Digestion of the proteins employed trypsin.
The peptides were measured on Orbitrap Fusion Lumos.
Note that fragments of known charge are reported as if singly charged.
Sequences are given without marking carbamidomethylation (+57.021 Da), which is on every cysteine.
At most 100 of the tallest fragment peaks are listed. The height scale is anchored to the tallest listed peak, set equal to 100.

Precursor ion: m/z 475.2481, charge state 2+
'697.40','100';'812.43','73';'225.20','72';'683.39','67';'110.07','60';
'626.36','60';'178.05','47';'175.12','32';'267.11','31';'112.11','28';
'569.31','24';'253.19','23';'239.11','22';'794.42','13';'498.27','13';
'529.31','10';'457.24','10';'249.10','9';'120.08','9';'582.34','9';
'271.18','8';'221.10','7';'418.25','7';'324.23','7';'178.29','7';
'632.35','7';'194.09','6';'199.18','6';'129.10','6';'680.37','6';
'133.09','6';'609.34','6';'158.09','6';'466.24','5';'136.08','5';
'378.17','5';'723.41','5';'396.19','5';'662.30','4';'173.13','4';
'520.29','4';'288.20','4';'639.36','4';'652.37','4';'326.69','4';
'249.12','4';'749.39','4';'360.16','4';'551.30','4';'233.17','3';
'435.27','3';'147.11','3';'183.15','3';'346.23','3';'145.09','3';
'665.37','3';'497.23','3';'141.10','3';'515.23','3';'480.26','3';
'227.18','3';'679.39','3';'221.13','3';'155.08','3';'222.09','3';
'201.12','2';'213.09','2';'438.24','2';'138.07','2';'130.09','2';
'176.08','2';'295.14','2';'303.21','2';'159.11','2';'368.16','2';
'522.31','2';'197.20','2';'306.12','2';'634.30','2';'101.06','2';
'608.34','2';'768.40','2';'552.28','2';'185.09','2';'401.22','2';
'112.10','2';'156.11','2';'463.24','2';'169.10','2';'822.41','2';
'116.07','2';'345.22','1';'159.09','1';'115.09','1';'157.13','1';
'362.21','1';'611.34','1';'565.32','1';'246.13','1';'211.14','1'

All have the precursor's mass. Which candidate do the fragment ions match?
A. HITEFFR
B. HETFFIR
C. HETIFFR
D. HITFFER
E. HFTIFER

B (HETFFIR). b and y ions matched: 2 for A, 10 for B, 6 for C, 2 for D and 3 for E.

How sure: confident, 99%
Fragment matches:
110.07: immonium H
120.08: immonium F
158.09: y1-NH3
175.12: y1
239.11: a2
249.10: b2-H2O
267.11: b2
271.18: y2-NH3
288.20: y2
360.16: ETF-H2O internal
368.16: b3
378.17: ETF internal
396.19: TFF internal
418.25: y3-NH3
435.27: y3
466.24: parent-H2O²⁺
515.23: b4
565.32: y4-NH3
582.34: y4
634.30: a5
662.30: b5
665.37: y5-H2O
683.39: y5
794.42: y6-H2O
812.43: y6